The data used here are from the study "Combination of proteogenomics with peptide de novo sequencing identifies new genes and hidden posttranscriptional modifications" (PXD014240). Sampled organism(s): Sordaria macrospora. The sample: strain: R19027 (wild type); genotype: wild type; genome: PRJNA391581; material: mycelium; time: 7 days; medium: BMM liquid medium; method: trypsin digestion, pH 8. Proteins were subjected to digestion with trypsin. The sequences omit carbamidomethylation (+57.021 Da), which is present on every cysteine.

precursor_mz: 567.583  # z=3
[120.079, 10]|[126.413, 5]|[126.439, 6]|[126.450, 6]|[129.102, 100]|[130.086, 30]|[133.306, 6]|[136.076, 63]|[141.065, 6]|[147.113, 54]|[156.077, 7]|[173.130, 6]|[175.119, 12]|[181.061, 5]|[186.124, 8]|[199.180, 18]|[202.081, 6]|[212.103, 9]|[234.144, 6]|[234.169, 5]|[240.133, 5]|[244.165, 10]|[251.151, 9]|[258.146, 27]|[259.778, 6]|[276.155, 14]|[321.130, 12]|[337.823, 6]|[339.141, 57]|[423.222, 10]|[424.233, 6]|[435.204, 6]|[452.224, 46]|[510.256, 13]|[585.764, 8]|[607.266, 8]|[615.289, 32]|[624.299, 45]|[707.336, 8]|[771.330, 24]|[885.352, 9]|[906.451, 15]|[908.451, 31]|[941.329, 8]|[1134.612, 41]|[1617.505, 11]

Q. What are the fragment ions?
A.
mz,ion
147.113,y1
276.155,y2
423.222,y3
510.256,y4
624.299,y5
771.330,y6
202.081,b2
339.141,b3
452.224,b4
615.289,b5
129.102,y1-H2O
130.086,y1-NH3
258.146,y2-H2O
607.266,y5-NH3
707.336,y6-CH4SO
321.130,b3-H2O
435.204,b4-NH3
424.233,a4
251.151,internal-HL
120.079,imm F
136.076,imm Y

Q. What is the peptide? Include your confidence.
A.
#1 SNHLYNSNM(+15.99)NSFEK (secure)

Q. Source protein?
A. Tr-type G domain-containing protein (SMACR_07367, A0A8S8ZKA0), residues 416 to 429.